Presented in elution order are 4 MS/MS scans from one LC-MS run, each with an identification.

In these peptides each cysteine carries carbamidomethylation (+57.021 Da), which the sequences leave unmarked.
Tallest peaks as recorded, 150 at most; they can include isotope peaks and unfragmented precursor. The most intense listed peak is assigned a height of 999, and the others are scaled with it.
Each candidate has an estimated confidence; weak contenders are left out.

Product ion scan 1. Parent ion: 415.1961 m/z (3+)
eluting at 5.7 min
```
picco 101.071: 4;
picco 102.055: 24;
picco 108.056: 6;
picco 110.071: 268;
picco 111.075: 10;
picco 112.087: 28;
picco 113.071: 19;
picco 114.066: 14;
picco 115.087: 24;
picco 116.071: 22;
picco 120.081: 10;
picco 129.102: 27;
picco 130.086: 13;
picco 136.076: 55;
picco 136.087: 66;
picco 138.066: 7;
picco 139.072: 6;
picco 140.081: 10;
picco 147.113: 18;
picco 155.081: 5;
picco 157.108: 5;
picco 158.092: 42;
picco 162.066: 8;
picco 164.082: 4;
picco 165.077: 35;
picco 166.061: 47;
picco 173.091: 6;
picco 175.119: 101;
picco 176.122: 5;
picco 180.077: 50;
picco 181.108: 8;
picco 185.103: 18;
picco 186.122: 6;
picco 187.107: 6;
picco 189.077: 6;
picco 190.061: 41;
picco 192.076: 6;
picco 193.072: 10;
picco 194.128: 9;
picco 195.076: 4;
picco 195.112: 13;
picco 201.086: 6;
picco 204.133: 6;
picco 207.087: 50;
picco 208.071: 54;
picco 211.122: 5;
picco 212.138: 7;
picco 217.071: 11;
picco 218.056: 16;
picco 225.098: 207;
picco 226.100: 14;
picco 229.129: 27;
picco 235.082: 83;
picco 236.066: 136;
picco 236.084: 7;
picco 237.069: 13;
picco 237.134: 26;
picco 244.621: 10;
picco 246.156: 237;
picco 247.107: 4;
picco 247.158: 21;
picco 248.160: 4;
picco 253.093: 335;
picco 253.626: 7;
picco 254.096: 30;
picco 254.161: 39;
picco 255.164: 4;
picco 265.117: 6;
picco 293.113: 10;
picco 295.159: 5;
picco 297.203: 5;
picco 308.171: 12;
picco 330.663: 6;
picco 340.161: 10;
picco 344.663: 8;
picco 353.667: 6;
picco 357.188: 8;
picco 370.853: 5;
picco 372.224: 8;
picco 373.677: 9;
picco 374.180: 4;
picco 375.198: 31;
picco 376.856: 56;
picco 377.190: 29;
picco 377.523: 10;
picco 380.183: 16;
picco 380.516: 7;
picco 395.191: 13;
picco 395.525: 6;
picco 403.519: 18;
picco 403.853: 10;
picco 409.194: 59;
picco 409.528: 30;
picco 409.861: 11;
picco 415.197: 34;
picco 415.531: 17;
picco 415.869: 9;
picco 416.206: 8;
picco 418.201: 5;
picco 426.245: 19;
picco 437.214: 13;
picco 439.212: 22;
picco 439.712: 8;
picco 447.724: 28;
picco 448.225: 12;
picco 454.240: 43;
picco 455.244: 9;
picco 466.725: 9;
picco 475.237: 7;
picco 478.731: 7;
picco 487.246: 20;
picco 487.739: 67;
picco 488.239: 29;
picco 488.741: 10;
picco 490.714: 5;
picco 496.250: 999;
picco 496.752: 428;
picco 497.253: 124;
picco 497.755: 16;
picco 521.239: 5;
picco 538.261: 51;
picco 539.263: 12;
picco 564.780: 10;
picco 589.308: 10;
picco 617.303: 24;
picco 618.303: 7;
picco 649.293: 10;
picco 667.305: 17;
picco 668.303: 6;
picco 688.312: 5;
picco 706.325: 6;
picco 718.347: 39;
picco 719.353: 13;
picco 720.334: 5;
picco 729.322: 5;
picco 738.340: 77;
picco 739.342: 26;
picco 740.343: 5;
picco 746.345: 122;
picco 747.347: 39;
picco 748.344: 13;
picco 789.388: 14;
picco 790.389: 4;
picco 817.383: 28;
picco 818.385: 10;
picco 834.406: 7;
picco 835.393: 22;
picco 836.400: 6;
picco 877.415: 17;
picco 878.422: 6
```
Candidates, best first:
  DHPRAEYEAR [high, 90%]
Elemental formula: C52H78N18O18 | Theoretical neutral mass: 1242.5741 Da | Precursor mass error: -6.2 ppm | Bonds covered: 9 of 9 | Protein: Anoctamin-1 (ANO1, Q5XXA6) | Location: 452-461 | Order not shown by the fragments: none
Peak labels: 175.119 y1, 246.156 y2, 375.198 y3, 538.261 y4, 667.305 y5, 738.340 y6, 447.724 y7++, 496.250 y8++, 564.780 y9++, 376.856 y9+++, 253.093 b2, 253.626 b4++, 706.325 b6, 353.667 b6++, 157.108 y1-H2O, 158.092 y1-NH3, 229.129 y2-NH3, 357.188 y3-H2O, 521.239 y4-NH3, 649.293 y5-H2O, 720.334 y6-H2O, 877.415 y7-NH3, 439.212 y7-NH3++, 487.246 y8-H2O++, 487.739 y8-NH3++, 235.082 b2-H2O, 244.621 b4-H2O++, 688.312 b6-H2O, 344.663 b6-H2O++, 490.714 b8-H2O++, 225.098 a2, 409.194 prec-H2O+++, 415.197 prec+++, 173.091 internal AE-CO, 201.086 internal AE, 254.161 internal PR, 265.117 internal EY-CO, 293.113 internal EY, 454.240 internal PRAE, 617.303 internal PRAEY, 746.345 internal PRAEYE, 102.055 E immonium, 110.071 H immonium, 112.087 R-NH3 immonium, 136.076 Y immonium, 111.075 H immonium iso1, 176.122 y1 iso1, 226.100 a2 iso1, 236.084 b2-H2O iso1, 247.158 y2 iso1, 248.160 y2 iso2, 254.096 b2 iso1, 255.164 internal PR iso1, 377.190 y9+++ iso1, 377.523 y9+++ iso2, 409.528 prec-H2O+++ iso1, 409.861 prec-H2O+++ iso2, 415.531 prec+++ iso1, 415.869 prec+++ iso2, 416.206 prec+++ iso3, 439.712 y7-NH3++ iso1, 448.225 y7++ iso1, 455.244 internal PRAE iso1, 488.239 y8-NH3++ iso1, 488.741 y8-NH3++ iso2, 496.752 y8++ iso1, 497.253 y8++ iso2, 497.755 y8++ iso3, 539.263 y4 iso1, 618.303 internal PRAEY iso1, 668.303 y5 iso1, 739.342 y6 iso1, 740.343 y6 iso2, 747.347 internal PRAEYE iso1, 748.344 internal PRAEYE iso2, 878.422 y7-NH3 iso1

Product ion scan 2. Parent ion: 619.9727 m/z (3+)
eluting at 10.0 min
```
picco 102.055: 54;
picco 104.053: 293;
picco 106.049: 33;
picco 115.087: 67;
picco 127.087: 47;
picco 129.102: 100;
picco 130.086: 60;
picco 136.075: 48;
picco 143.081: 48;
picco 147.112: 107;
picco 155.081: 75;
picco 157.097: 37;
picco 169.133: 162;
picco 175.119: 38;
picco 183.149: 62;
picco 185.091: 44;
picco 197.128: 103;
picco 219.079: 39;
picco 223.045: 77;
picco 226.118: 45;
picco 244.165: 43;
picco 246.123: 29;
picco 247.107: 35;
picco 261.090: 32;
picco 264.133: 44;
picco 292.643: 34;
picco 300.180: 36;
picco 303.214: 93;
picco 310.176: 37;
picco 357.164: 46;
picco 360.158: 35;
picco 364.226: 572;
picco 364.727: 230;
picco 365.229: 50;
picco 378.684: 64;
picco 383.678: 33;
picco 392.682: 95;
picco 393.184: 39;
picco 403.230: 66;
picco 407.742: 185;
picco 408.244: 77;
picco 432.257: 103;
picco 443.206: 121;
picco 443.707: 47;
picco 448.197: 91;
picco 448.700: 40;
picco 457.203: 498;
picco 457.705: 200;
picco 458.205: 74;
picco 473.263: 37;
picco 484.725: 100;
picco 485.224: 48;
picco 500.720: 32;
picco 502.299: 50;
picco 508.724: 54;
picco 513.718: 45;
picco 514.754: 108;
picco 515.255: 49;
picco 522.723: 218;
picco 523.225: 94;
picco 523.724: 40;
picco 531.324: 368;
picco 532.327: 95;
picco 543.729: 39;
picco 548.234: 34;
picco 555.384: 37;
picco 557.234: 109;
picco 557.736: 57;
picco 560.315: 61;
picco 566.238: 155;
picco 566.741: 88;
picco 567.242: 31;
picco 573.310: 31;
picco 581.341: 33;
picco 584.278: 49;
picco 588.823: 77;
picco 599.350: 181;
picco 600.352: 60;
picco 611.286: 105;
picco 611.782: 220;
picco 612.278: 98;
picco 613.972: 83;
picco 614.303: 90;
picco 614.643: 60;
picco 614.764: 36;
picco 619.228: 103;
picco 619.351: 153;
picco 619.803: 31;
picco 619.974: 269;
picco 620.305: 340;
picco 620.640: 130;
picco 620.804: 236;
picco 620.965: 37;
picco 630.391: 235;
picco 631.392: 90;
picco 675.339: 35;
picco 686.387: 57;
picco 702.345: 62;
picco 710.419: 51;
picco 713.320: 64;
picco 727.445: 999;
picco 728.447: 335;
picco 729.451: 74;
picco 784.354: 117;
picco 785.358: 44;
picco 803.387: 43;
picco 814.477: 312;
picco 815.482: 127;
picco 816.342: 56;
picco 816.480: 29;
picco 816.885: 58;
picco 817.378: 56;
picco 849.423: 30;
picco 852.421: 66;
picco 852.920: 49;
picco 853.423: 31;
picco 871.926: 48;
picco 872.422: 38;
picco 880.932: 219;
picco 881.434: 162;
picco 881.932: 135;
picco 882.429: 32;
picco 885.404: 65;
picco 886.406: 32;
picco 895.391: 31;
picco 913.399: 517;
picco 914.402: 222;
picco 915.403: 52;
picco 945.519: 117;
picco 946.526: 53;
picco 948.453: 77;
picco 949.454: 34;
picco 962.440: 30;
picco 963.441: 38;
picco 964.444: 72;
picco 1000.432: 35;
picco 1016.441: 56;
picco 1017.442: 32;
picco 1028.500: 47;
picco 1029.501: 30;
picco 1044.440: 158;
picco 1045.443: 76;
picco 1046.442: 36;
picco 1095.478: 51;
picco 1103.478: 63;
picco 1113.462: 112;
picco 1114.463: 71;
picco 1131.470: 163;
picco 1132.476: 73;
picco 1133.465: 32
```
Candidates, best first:
  PGTGRDEAEMSPVVERK [very high, 99%]
Elemental formula: C76H128N24O28S | Theoretical neutral mass: 1856.9051 Da | Precursor mass error: -4.7 ppm | Bonds covered: 13 of 16 | Protein: Paralemmin-3 (PALM3, A6NDB9) | Location: 410-426 | Order not shown by the fragments: T3-D6
Peak labels: 147.112 y1, 303.214 y2, 432.257 y3, 531.324 y4, 630.391 y5, 727.445 y6, 364.226 y6++, 814.477 y7, 407.742 y7++, 945.519 y8, 473.263 y8++, 852.421 y15++, 880.932 y16++, 155.081 b2, 584.278 b6, 292.643 b6++, 713.320 b7, 357.164 b7++, 784.354 b8, 392.682 b8++, 913.399 b9, 457.203 b9++, 1044.440 b10, 522.723 b10++, 1131.470 b11, 566.238 b11++, 614.764 b12++, 129.102 y1-H2O, 130.086 y1-NH3, 710.419 y6-NH3, 871.926 y16-H2O++, 383.678 b8-H2O++, 895.391 b9-H2O, 448.197 b9-H2O++, 513.718 b10-H2O++, 1113.462 b11-H2O, 557.234 b11-H2O++, 127.087 a2, 885.404 a9, 1016.441 a10, 1103.478 a11, 613.972 prec-H2O+++, 619.974 prec+++, 157.097 internal SP-CO, 169.133 internal PV-CO, 185.091 internal SP, 197.128 internal PV, 219.079 internal MS, 261.090 internal EM, 581.341 internal PVVER, 102.055 E immonium, 104.053 M immonium, 364.727 y6++ iso1, 365.229 y6++ iso2, 393.184 b8++ iso1, 408.244 y7++ iso1, 448.700 b9-H2O++ iso1, 457.705 b9++ iso1, 458.205 b9++ iso2, 523.225 b10++ iso1, 523.724 b10++ iso2, 532.327 y4 iso1, 557.736 b11-H2O++ iso1, 566.741 b11++ iso1, 567.242 b11++ iso2, 614.303 prec-H2O+++ iso1, 614.643 prec-H2O+++ iso2, 620.305 prec+++ iso1, 620.640 prec+++ iso2, 631.392 y5 iso1, 728.447 y6 iso1, 729.451 y6 iso2, 785.358 b8 iso1, 815.482 y7 iso1, 816.480 y7 iso2, 852.920 y15++ iso1, 853.423 y15++ iso2, 872.422 y16-H2O++ iso1, 881.434 y16++ iso1, 881.932 y16++ iso2, 882.429 y16++ iso3, 886.406 a9 iso1, 914.402 b9 iso1, 915.403 b9 iso2, 946.526 y8 iso1, 1017.442 a10 iso1, 1045.443 b10 iso1, 1046.442 b10 iso2, 1114.463 b11-H2O iso1, 1132.476 b11 iso1

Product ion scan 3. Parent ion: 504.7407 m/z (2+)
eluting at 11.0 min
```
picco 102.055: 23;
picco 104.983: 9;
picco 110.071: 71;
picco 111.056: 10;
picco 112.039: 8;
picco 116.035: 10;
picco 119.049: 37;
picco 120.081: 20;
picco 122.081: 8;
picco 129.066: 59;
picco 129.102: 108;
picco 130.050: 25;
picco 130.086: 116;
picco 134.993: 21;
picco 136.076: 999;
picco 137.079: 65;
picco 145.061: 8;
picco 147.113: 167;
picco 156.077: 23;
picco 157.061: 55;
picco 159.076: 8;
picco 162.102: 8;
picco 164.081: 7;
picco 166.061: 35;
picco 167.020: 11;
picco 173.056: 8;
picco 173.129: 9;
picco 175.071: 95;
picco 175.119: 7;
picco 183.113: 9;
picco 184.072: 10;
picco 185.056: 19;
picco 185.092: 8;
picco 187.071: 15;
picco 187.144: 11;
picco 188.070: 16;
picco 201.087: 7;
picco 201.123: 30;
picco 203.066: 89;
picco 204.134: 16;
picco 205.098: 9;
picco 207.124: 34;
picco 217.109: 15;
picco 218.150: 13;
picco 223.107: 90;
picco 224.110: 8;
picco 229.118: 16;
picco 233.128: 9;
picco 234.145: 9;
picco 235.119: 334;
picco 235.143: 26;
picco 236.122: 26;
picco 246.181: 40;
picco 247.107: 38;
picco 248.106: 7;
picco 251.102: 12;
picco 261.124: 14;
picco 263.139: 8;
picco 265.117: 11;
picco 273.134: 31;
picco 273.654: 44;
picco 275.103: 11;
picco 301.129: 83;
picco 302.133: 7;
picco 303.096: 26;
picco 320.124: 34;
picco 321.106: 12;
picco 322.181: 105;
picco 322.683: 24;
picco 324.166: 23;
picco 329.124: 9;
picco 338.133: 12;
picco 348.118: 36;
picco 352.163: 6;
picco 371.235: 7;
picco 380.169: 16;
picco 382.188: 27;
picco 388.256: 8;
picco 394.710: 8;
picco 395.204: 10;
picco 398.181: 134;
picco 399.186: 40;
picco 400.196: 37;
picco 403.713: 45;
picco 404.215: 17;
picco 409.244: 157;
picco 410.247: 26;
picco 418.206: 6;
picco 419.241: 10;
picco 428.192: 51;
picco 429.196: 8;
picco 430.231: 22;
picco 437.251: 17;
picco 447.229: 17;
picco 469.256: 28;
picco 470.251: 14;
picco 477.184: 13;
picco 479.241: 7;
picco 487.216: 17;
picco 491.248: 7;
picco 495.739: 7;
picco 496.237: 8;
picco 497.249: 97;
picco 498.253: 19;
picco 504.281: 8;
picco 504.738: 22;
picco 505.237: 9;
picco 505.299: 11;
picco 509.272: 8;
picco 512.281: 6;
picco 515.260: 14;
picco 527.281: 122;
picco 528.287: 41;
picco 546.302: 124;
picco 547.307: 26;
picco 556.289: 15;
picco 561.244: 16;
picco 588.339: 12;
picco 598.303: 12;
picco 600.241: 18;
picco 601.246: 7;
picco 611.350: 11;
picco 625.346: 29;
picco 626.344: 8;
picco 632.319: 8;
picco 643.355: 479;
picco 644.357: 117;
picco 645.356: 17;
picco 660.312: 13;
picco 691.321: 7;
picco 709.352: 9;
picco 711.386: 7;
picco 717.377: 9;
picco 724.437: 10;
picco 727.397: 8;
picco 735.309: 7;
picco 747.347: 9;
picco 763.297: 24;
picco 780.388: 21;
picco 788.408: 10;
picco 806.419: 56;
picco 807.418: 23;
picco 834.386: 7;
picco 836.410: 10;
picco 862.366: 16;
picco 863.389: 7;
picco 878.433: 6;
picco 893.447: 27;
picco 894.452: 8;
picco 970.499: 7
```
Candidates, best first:
  N(deam)SYPHYVK [very high, 99%]
Elemental formula: C47H65N11O14 | Theoretical neutral mass: 1007.4712 Da | Precursor mass error: -4.4 ppm | Bonds covered: 7 of 7 | Protein: NADH-ubiquinone oxidoreductase chain 5 (MT-ND5, P03915) | Location: 30-37 | Order not shown by the fragments: none
Peak labels: 147.113 y1, 246.181 y2, 409.244 y3, 546.302 y4, 273.654 y4++, 643.355 y5, 322.181 y5++, 806.419 y6, 403.713 y6++, 893.447 y7, 447.229 y7++, 203.066 b2, 600.241 b5, 763.297 b6, 862.366 b7, 129.102 y1-H2O, 130.086 y1-NH3, 395.204 y6-NH3++, 185.056 b2-H2O, 348.118 b3-H2O, 175.071 a2, 338.133 a3, 735.309 a6, 495.739 prec-H2O++, 207.124 internal PH-CO, 223.107 internal SY-CO, 233.128 internal YP-CO, 235.119 internal PH, 235.143 internal YV-CO, 251.102 internal SY, 261.124 internal YP, 263.139 internal YV, 273.134 internal HY-CO, 301.129 internal HY, 398.181 internal YPH, 400.196 internal HYV, 497.249 internal PHYV, 561.244 internal YPHY, 110.071 H immonium, 136.076 Y immonium, 137.079 Y immonium iso1, 224.110 internal SY-CO iso1, 236.122 internal PH iso1, 302.133 internal HY iso1, 322.683 y5++ iso1, 399.186 internal YPH iso1, 404.215 y6++ iso1, 410.247 y3 iso1, 496.237 prec-H2O++ iso1, 498.253 internal PHYV iso1, 547.307 y4 iso1, 601.246 b5 iso1, 644.357 y5 iso1, 645.356 y5 iso2, 807.418 y6 iso1, 894.452 y7 iso1

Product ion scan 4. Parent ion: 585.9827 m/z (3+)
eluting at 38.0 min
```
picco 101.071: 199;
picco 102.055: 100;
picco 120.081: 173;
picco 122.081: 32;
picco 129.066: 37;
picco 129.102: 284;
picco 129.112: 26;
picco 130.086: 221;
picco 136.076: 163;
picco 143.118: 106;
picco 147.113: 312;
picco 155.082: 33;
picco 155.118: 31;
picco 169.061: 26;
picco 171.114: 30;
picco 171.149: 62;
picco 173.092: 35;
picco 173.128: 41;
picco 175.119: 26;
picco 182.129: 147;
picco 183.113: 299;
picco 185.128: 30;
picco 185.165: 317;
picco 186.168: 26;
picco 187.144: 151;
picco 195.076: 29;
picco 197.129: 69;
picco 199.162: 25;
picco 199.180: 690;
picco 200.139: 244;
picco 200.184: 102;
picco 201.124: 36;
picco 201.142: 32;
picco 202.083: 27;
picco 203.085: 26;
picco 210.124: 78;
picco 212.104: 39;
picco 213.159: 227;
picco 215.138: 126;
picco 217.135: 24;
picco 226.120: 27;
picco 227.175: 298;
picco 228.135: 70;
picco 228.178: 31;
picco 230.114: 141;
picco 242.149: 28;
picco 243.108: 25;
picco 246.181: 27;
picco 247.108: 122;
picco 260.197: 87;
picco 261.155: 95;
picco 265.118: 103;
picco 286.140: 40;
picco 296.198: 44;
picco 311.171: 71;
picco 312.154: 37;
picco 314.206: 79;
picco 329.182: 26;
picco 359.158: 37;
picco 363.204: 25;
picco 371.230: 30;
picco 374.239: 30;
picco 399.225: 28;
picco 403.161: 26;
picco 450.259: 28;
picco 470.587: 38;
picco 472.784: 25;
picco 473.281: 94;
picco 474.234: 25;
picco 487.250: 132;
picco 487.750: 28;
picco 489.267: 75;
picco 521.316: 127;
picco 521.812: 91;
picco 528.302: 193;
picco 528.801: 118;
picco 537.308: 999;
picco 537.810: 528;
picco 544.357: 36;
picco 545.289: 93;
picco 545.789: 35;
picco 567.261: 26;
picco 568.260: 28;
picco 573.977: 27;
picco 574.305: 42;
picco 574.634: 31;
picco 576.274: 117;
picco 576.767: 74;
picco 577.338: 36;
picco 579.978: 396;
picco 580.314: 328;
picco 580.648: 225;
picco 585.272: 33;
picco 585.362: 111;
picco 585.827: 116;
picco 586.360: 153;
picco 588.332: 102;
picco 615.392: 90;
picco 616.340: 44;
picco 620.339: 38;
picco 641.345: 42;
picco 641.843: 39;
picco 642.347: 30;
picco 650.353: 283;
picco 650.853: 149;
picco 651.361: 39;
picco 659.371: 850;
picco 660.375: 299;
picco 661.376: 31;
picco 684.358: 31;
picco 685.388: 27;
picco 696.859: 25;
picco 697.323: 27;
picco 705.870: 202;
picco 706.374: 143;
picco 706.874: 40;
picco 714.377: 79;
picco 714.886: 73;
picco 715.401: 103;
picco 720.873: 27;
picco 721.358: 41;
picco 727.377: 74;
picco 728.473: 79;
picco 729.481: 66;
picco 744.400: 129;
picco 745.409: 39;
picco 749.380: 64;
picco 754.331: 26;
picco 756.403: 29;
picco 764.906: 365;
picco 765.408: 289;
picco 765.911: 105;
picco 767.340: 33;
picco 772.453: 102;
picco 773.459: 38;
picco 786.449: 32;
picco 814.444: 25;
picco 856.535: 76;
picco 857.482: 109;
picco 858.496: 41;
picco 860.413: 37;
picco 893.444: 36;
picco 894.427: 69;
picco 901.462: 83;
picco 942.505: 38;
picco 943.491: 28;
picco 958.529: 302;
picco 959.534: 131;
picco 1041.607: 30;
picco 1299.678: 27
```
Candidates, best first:
  QVTQEEGQQLARQLK [very high, 99%]
Elemental formula: C73H126N24O26 | Theoretical neutral mass: 1754.9275 Da | Precursor mass error: -0.7 ppm | Bonds covered: 11 of 14 | Protein: Ras-related protein R-Ras2 (RRAS2, P62070) | Location: 136-150 | Order not shown by the fragments: G7-Q8, R12-Q13
Peak labels: 147.113 y1, 260.197 y2, 544.357 y4, 615.392 y5, 728.473 y6, 856.535 y7, 1041.607 y9, 521.316 y9++, 650.353 y11++, 714.377 y12++, 764.906 y13++, 814.444 y14++, 228.135 b2, 329.182 b3, 129.102 y1-H2O, 130.086 y1-NH3, 371.230 y3-NH3, 641.345 y11-H2O++, 705.870 y12-NH3++, 210.124 b2-H2O, 311.171 b3-H2O, 312.154 b3-NH3, 754.331 b7-H2O, 101.071 a1, 200.139 a2, 579.978 prec-H2O+++, 359.158 internal TQE, 102.055 E immonium, 129.112 R immonium, 201.142 a2 iso1, 580.314 prec-H2O+++ iso1, 580.648 prec-H2O+++ iso2, 641.843 y11-H2O++ iso1, 642.347 y11-H2O++ iso2, 650.853 y11++ iso1, 706.374 y12-NH3++ iso1, 706.874 y12-NH3++ iso2, 729.481 y6 iso1, 765.408 y13++ iso1, 765.911 y13++ iso2

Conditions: The sample was sourced from Homo sapiens. Sample details: method: Q Exactive, LC-MS/MS. Proteins were subjected to digestion with trypsin. Fragmentation used: HCD.